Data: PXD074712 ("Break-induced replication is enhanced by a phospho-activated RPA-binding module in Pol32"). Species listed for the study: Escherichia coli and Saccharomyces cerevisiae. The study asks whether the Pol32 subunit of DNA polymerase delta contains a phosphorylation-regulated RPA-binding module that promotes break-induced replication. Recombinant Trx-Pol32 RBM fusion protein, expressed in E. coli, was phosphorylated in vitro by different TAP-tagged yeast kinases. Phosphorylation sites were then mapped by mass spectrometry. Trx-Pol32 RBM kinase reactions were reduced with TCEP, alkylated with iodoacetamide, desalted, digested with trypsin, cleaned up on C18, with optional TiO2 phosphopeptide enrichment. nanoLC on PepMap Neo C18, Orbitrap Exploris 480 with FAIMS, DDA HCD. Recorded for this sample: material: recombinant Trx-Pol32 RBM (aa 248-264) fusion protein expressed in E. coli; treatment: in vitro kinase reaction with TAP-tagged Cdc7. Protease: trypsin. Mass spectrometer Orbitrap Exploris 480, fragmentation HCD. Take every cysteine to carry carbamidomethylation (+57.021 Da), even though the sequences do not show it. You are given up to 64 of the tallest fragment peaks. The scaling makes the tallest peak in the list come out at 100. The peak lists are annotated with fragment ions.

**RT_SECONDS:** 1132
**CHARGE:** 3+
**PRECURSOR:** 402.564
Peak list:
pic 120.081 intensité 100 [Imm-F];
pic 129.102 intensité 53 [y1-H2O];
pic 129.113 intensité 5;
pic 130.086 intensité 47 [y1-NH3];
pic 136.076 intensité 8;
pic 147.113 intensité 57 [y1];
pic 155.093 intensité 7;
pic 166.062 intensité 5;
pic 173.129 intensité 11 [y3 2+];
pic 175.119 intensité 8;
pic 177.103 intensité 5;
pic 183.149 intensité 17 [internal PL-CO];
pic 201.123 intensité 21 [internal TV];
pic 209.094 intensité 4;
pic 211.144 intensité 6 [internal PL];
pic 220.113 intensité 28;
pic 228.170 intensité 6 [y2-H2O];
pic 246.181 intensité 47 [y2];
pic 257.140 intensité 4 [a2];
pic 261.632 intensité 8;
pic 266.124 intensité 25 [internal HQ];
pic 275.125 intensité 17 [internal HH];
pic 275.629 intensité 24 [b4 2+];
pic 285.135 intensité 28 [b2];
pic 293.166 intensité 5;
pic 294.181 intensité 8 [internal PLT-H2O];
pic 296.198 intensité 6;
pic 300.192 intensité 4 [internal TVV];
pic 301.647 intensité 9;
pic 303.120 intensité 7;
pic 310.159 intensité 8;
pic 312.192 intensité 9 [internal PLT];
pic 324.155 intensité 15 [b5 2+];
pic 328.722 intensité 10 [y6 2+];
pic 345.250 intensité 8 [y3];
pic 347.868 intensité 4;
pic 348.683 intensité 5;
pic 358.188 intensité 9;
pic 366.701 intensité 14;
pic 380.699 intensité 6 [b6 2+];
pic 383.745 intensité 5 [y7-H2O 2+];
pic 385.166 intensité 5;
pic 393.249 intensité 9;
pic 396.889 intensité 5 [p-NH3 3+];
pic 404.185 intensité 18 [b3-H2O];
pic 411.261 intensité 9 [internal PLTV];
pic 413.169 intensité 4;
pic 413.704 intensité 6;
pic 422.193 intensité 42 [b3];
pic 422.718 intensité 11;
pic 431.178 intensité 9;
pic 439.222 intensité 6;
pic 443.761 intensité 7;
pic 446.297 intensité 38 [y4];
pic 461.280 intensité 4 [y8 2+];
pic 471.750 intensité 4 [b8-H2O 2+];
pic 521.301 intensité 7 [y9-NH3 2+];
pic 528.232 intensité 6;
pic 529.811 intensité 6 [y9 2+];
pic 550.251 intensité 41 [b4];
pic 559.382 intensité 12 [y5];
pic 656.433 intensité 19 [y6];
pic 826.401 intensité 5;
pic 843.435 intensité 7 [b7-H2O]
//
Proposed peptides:
- FHHQPLTVVK (confidence 0.99)
Modified residues: none
Elemental formula: C57H88N16O13
Theoretical neutral mass: 1204.6717 Da
Share of listed intensity explained: 78%
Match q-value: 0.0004
Precursor neutral mass: 1204.670 Da
Specificity: one end was not made by the enzyme
Order not shown by the fragments: none